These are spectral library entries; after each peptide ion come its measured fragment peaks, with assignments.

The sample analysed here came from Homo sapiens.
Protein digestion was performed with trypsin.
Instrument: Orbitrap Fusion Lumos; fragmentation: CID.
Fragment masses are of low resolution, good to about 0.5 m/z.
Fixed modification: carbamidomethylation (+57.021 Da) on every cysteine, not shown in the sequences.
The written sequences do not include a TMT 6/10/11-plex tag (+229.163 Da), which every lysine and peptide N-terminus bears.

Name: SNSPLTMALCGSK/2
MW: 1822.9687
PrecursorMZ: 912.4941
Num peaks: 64
317.2 7 b1
376.2 18 y1
431.3 16 b2
463.2 11 y2
490.3 17 a3
518.3 28 b3
519.2 13 b3+i
520.3 22 y3
521.4 7 y3+i
680.3 42 y4
681.4 21 y4+i
711.5 7 b5-NH3
728.5 20 b5
729.4 13
785.5 7
793.5 29 y5
794.4 28
829.5 22 b6
830.4 22
834.1 10
864.4 38 y6
865.5 37
867.4 12
881.0 14
882.0 8
889.1 12
890.1 9
890.9 24
891.9 7
895.1 19
896.1 8
897.9 21
904.2 53
942.6 7 b7-H2O
943.5 11 b7-NH3
960.5 16 b7
961.5 20
970.5 8
995.5 22 y7
996.5 25
1031.5 23 b8
1032.5 34
1096.6 24 y8
1097.6 32
1144.6 16 b9
1145.6 38
1210.7 9
1304.6 8 b10
1305.6 13
1306.7 32 y10
1307.7 100
1308.6 9
1362.7 7
1394.7 22
1449.7 18
1467.7 10
1508.8 22
1595.8 26
1649.8 7
1666.8 44
1667.8 48
1668.8 23
1669.8 37
1670.8 25
How sure: 0.99

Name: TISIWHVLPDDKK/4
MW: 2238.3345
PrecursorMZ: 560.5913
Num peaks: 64
332.2 1
350.3 1
367.2 9 y2(2+)
367.8 2
376.3 4 y1
415.9 2
419.7 2
424.8 13 y3(2+)
425.8 2
433.3 4
434.3 1
447.8 3
459.5 2
460.3 2
461.6 2
470.6 32
474.7 2
475.5 1
482.3 4
484.4 64 b6(2+)
504.4 2
516.3 2
519.9 4
522.1 3
524.6 1
525.5 1
527.0 1
530.9 100 y5(2+)
531.8 2
532.7 6
533.9 54 b7(2+)
539.3 4
540.3 1
542.8 3
544.3 8
545.6 2
548.7 5
551.8 8
552.7 1
576.5 2
579.5 1
586.7 2
587.5 70 y6(2+)
589.0 1
590.5 23 b8(2+)
619.3 1
624.2 4
626.4 2
637.0 53 y7(2+)
644.4 11 b4
645.4 1 b4+i
652.9 3
670.7 2
694.6 5
695.5 5
696.6 5
701.4 1
703.4 1
705.6 13 y8(2+)
753.9 3 b11(2+)
761.5 1
830.6 19 b5 or y3-H2O
831.5 5
872.6 1
How sure: 0.99